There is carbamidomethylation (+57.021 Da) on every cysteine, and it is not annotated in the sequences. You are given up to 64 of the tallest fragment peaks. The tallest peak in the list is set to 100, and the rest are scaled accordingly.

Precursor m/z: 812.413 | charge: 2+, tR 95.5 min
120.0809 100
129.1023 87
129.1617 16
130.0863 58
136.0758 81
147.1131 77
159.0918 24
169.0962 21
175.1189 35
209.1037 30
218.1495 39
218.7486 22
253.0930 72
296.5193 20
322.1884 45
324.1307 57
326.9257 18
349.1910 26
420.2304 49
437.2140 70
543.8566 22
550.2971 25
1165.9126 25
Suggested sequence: IAHDISAYSFVAMAK [high]
PTMs: none; Share of listed intensity explained: 80%; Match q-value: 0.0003; Protein match: Enoyl-[acyl-carrier-protein] reductase [NADH] (fabI, B4EWL3); Residues: 115-129; Precursor neutral mass: 1622.811 Da; Residues whose order the peaks leave open: I1-H3, S6-V11
Peak annotations:
120.0809 100 imm F
129.1023 87 y_1-H2O
129.1617 16 ?
130.0863 58 y_1-NH3
136.0758 81 imm Y
147.1131 77 y_1
159.0918 24 ?
169.0962 21 ?
175.1189 35 ?
209.1037 30 AH internal
218.1495 39 y_2
218.7486 22 ?
253.0930 72 HD internal
296.5193 20 ?
322.1884 45 b_3
324.1307 57 AHD internal
326.9257 18 ?
349.1910 26 y_3
420.2304 49 y_4
437.2140 70 b_4
543.8566 22 ?
550.2971 25 b_5
1165.9126 25 ?

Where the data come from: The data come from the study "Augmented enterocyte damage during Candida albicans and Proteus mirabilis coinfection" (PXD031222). Species in the dataset: Candida albicans and Proteus mirabilis HI4320. Conditions of this sample: strain: HI4320; medium: KBM cell culture medium; treatment: none (unconditioned medium); time: 5 h. Peptides were generated by digestion with trypsin. Acquired on Q Exactive HF.